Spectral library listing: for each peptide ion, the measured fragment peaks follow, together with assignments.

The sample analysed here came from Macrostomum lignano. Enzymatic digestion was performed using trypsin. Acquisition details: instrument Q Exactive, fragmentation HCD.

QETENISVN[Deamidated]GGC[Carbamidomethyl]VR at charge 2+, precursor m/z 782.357
	[101.071]=12.7 [a1]
	[102.055]=10.9 [immonium E]
	[129.066]=10.5
	[129.102]=7.4
	[175.119]=34.5 [y1]
	[195.077]=15.8
	[200.139]=7.7
	[210.110]=8.9
	[210.122]=71.2
	[212.103]=23.2
	[213.087]=23.1 [internal-ET-H2O]
	[226.082]=13.2 [internal-EN-H2O]
	[230.114]=30.7 [a2]
	[231.098]=19.6 [internal-ET]
	[240.098]=26.3 [b2-H2O]
	[241.082]=22.6 [b2-NH3]
	[244.093]=8.2 [internal-EN]
	[255.145]=10.0
	[258.109]=24.8 [b2]
	[304.288]=7.9
	[324.119]=12.7
	[327.130]=8.5 [internal-TEN-H2O]
	[341.146]=14.4 [b3-H2O]
	[342.130]=26.4 [b3-NH3]
	[345.140]=23.5 [internal-TEN]
	[359.156]=9.1 [b3]
	[453.162]=12.8
	[471.171]=9.1 [b4-NH3]
	[548.261]=100.0 [y5]
	[584.232]=10.6 [b5-H2O]
	[585.218]=8.2 [b5-NH3]
	[646.262]=7.4 [y6-NH3]
	[663.289]=68.0 [y6]
	[698.300]=13.9 [b6-NH3]
	[762.359]=26.9 [y7]
	[773.355]=11.0 [p-H2O++]
	[773.852]=15.9 [p-NH3++]
	[849.388]=71.4 [y8]
	[962.469]=11.6 [y9]
	[1076.516]=10.7 [y10]
Certainty: almost certain, 99%

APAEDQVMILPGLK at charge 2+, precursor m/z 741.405
	[120.081]=9.0
	[129.103]=10.2 [y1-H2O]
	[130.087]=6.2 [y1-NH3]
	[133.086]=6.4
	[141.102]=43.5 [a2]
	[147.113]=11.6 [y1]
	[155.082]=16.6 [internal-PG]
	[169.097]=48.5 [b2]
	[200.140]=10.4
	[201.087]=5.1 [internal-AE]
	[222.124]=4.0 [b3-H2O]
	[240.134]=15.5 [b3]
	[240.171]=5.1
	[244.093]=5.2 [internal-DQ]
	[260.197]=6.9 [y2]
	[268.166]=17.0 [internal-LPG]
	[298.140]=17.5 [internal-PAE]
	[317.218]=7.5 [y3]
	[341.182]=5.2 [a4]
	[343.161]=7.5 [internal-DQV]
	[369.177]=7.7 [b4]
	[396.260]=3.8 [y4-H2O]
	[413.166]=16.9 [internal-PAED]
	[414.271]=100.0 [y4]
	[474.201]=4.0 [internal-DQVM]
	[484.204]=7.7 [b5]
	[527.356]=21.4 [y5]
	[541.225]=8.2 [internal-PAEDQ]
	[640.294]=5.3 [internal-PAEDQV]
	[640.440]=6.7 [y6]
	[705.887]=5.9 [y13++]
	[711.331]=4.9 [b7]
	[771.339]=4.2
	[771.479]=16.6 [y7]
	[870.548]=8.2 [y8]
	[955.454]=3.9 [b9]
	[998.609]=4.8 [y9]
	[1113.637]=8.1 [y10]
	[1242.673]=4.0 [y11]
	[1313.713]=6.9 [y12]
Certainty: almost certain, 99%

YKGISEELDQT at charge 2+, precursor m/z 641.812
	[101.072]=13.4 [immonium Q]
	[102.056]=14.6 [y1-H2O]
	[120.066]=27.4 [y1]
	[120.081]=9.8
	[129.066]=8.3
	[129.103]=100.0
	[130.050]=8.6
	[133.061]=17.0
	[136.076]=38.5 [immonium Y]
	[143.118]=7.7
	[147.077]=7.5
	[183.149]=8.5
	[185.092]=7.3
	[201.124]=11.6 [internal-IS]
	[212.103]=8.2
	[213.088]=21.8
	[214.119]=8.1
	[217.082]=13.7 [internal-SE]
	[229.119]=12.7 [internal-LD]
	[230.114]=33.0 [y2-H2O]
	[231.098]=34.2 [y2-NH3]
	[244.093]=18.2 [internal-DQ]
	[248.124]=8.6 [y2]
	[267.116]=10.6
	[279.135]=9.6
	[282.181]=8.4
	[286.103]=9.6
	[292.166]=20.9 [b2]
	[295.111]=7.4
	[299.207]=7.9 [internal-KGI]
	[327.203]=19.2
	[328.114]=13.1
	[340.150]=7.0
	[345.141]=12.6 [y3-H2O]
	[346.125]=35.8 [y3-NH3]
	[349.187]=8.6 [b3]
	[434.277]=10.4
	[459.208]=8.0 [y4-NH3]
	[678.345]=7.0 [b6]
	[807.392]=11.4 [b7]
Certainty: almost certain, 99%